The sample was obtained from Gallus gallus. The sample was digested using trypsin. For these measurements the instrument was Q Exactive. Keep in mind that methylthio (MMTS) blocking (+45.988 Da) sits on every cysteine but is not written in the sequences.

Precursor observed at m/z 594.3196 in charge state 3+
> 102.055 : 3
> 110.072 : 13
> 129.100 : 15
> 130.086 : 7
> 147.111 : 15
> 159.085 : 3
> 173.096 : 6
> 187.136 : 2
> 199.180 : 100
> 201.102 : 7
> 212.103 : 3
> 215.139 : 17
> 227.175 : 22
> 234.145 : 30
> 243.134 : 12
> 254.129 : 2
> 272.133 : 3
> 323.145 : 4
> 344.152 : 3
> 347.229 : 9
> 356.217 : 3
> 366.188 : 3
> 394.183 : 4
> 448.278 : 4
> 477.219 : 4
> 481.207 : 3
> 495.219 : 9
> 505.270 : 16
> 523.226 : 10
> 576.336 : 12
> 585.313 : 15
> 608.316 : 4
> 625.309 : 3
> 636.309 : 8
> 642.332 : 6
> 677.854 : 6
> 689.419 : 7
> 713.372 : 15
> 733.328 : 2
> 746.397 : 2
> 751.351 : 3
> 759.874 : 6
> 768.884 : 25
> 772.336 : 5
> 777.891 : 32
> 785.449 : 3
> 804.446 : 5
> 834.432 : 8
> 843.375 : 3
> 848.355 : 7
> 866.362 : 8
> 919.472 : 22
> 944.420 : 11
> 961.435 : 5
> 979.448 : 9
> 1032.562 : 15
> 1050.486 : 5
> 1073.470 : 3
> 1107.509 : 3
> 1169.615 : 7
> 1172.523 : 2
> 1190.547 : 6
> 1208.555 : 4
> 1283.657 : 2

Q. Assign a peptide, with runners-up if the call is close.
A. LIEAANHIDDIAGTLSK [near certain, 99%]

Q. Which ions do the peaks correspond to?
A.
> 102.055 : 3 immonium E
> 110.072 : 13 immonium H
> 129.100 : 15 none
> 130.086 : 7 y1-NH3
> 147.111 : 15 y1
> 159.085 : 3 none
> 173.096 : 6 none
> 187.136 : 2 none
> 199.180 : 100 a2
> 201.102 : 7 none
> 212.103 : 3 none
> 215.139 : 17 int(TL)
> 227.175 : 22 b2
> 234.145 : 30 y2
> 243.134 : 12 int(IE)
> 254.129 : 2 none
> 272.133 : 3 none
> 323.145 : 4 int(ANH)
> 344.152 : 3 none
> 347.229 : 9 y3
> 356.217 : 3 b3
> 366.188 : 3 none
> 394.183 : 4 int(AANH)
> 448.278 : 4 y4
> 477.219 : 4 none
> 481.207 : 3 int(HIDD)
> 495.219 : 9 none
> 505.270 : 16 none
> 523.226 : 10 none
> 576.336 : 12 y6
> 585.313 : 15 y11²⁺
> 608.316 : 4 none
> 625.309 : 3 none
> 636.309 : 8 none
> 642.332 : 6 y12²⁺
> 677.854 : 6 y13²⁺
> 689.419 : 7 y7
> 713.372 : 15 y14²⁺
> 733.328 : 2 none
> 746.397 : 2 none
> 751.351 : 3 none
> 759.874 : 6 none
> 768.884 : 25 y15-H2O²⁺
> 772.336 : 5 none
> 777.891 : 32 y15²⁺
> 785.449 : 3 none
> 804.446 : 5 y8
> 834.432 : 8 y16²⁺
> 843.375 : 3 none
> 848.355 : 7 none
> 866.362 : 8 none
> 919.472 : 22 y9
> 944.420 : 11 none
> 961.435 : 5 none
> 979.448 : 9 none
> 1032.562 : 15 y10
> 1050.486 : 5 none
> 1073.470 : 3 none
> 1107.509 : 3 none
> 1169.615 : 7 y11
> 1172.523 : 2 none
> 1190.547 : 6 none
> 1208.555 : 4 none
> 1283.657 : 2 y12

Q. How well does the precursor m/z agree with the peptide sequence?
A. Theoretical m/z 594.3195; mass error +0.2 ppm.

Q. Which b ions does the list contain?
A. b2 and b3.

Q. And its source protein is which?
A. Hemoglobin subunit alpha-A (HBAA, P01994), residues 67 to 83 (not unique: other genes encoding it, 1).

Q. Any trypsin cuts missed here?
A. It has none.